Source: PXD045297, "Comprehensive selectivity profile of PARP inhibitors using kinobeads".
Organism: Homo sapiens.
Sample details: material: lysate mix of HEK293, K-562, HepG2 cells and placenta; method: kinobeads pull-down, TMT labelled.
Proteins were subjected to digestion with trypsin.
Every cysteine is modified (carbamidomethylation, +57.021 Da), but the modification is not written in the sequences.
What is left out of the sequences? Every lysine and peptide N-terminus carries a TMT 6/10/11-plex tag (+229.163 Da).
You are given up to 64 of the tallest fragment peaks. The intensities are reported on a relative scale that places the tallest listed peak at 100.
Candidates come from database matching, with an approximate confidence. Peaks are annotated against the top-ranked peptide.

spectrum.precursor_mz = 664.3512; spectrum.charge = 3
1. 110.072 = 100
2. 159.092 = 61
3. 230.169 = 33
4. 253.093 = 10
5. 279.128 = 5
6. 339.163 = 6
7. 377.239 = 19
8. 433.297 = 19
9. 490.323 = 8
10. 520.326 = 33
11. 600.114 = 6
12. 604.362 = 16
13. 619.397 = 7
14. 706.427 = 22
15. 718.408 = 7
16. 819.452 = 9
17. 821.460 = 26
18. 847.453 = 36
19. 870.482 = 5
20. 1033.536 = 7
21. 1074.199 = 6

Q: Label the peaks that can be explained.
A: 110.07 = immonium H | 159.09 = immonium W | 847.45 = b_5 | 230.17 = whole tag | 520.33 = y_3 | 821.46 = y_6 | 706.43 = y_5 | 433.30 = y_2 | 377.24 = b_1 | 604.36 = b_3 | 253.09 = internal-HD | 819.45 = a_5 | 490.32 = b_2 | 619.40 = y_4 | 718.41 = b_4 | 1033.54 = b_6

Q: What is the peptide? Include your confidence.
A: FINNEWHDSVSGK - 0.99

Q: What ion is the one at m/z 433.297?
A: What appears at m/z 433.297 is y_2, namely the last 2 residues (GK), charge 1+.

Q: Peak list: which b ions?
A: b1, b2, b3, b4, b5 and b6.